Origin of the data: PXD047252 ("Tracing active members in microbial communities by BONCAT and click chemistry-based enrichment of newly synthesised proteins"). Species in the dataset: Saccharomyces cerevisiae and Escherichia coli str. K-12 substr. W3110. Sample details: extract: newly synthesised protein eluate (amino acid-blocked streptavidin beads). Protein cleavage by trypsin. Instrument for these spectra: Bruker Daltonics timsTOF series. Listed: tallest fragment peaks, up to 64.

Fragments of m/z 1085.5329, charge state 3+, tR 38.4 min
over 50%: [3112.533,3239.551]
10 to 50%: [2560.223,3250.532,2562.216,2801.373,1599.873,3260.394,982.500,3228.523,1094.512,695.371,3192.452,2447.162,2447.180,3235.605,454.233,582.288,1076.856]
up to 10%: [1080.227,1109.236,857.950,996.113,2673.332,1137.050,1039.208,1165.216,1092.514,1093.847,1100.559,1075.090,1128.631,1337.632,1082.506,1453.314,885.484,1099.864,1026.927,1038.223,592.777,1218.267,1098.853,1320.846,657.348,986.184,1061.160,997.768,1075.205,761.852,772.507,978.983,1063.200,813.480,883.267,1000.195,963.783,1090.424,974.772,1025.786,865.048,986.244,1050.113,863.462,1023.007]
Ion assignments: no ion series assigned
Potential peptides: no reliable match